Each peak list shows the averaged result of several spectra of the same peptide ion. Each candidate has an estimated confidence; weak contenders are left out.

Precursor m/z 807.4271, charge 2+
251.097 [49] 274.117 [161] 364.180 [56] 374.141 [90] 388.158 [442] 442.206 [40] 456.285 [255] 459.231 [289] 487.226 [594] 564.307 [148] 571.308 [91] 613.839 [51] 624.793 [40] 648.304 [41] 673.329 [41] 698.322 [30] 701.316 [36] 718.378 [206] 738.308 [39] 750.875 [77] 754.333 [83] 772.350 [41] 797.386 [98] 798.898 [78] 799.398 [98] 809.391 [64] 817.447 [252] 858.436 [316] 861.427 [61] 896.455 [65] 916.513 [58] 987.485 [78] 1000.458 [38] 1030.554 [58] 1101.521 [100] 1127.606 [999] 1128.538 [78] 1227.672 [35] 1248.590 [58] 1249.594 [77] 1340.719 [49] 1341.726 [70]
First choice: IC[+57.0215]NVPNVVFDPALR 0.99
Formula: C72H116N20O20S
Monoisotopic mass: 1612.8395 Da
Matched intensity: 76%
Assignments: 274.117 -> b2, 374.141 -> int(C[+57.0215]NV), 388.158 -> b3, 456.285 -> y4, 459.231 -> a4, 487.226 -> b4, 564.307 -> y10 2+, 571.308 -> y5, 613.839 -> y11 2+, 698.322 -> b6, 718.378 -> y6, 750.875 -> y13 2+, 797.386 -> b7, 798.898 -> precursor-NH3 2+, 799.398 -> precursor-NH3 2+ 13C, 817.447 -> y7, 896.455 -> b8, 916.513 -> y8, 1030.554 -> y9, 1127.606 -> y10, 1340.719 -> y12, 1341.726 -> y12 13C

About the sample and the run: The sample analysed here came from Zea mays. Frag. method: CID.